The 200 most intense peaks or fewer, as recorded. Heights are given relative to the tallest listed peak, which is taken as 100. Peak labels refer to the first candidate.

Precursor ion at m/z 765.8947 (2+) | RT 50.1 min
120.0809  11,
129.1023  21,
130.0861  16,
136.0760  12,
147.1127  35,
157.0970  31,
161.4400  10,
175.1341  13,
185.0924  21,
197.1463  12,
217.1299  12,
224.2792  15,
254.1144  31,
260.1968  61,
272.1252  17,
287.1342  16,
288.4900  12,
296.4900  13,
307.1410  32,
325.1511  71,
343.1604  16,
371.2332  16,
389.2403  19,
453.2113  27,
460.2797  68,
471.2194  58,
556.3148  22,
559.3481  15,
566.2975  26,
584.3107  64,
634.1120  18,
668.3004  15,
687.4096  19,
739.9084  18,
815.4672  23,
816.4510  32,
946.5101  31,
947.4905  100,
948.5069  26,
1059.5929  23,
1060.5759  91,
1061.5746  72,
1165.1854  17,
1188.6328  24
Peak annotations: [(129.1023, "y(1)-H2O+"), (130.0861, "y(1)-NH3+"), (147.1127, "y(1)+"), (157.0970, "a(2)+"), (185.0924, "b(2)+"), (254.1144, "b(3)-H2O+"), (260.1968, "y(2)+"), (272.1252, "b(3)+"), (287.1342, "internal SAQ"), (325.1511, "b(4)-H2O+"), (343.1604, "b(4)+"), (371.2332, "y(3)-H2O+"), (389.2403, "y(3)+"), (453.2113, "b(5)-H2O+"), (460.2797, "y(4)+"), (471.2194, "b(5)+"), (556.3148, "a(6)+"), (559.3481, "y(5)+"), (566.2975, "b(6)-H2O+"), (584.3107, "b(6)+"), (687.4096, "y(6)+"), (816.4510, "y(7)+"), (947.4905, "y(8)+"), (1060.5759, "y(9)+"), (1061.5746, "y(9)+ isotope"), (1188.6328, "y(10)+")]
Interpretation: SPSAQLMEQVAQ[Deamidated]LK
Estimated confidence: near certain, 99%
Chemical formula: C65H111N17O23S
Mass error: -0.7 ppm
Intensity explained: 76%
Cleavages seen: 12 of 13

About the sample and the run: The sample under study is from Homo sapiens. Protease: trypsin. Ions fragmented via HCD.